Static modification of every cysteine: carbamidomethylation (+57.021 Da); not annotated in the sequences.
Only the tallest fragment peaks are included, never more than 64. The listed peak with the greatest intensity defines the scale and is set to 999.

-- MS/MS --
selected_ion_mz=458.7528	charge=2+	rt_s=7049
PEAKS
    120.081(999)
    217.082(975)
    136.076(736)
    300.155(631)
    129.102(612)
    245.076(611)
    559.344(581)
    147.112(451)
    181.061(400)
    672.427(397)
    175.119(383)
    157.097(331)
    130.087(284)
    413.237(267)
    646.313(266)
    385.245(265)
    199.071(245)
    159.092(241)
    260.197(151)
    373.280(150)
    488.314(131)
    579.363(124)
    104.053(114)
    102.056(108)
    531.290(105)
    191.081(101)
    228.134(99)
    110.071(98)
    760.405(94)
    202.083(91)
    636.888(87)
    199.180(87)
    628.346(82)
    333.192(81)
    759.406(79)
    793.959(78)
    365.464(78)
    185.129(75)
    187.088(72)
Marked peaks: 147.112 = y1 +K, 260.197 = y2 +L, 373.280 = y3 +L, 559.344 = y5 +AD, 672.427 = y6 +I, 245.076 = b2 +DE, 129.102 = y1-H2O, 130.087 = y1-NH3, 217.082 = a2, 300.155 = int(IAD), 413.237 = int(IADL), 102.056 = imm. E
Top candidate: DEIADLLK, probability 99%
Mods: none
Monoisotopic mass: 915.4913 Da
Mass error: -0.3 ppm
Intensity explained: 48%
Cleavages seen: 5 of 7
Observed mass: 915.491 Da
Order taken from the database: D1-E2, A4-D5

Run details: The digesting enzyme was trypsin. Instrument for these spectra: Q Exactive.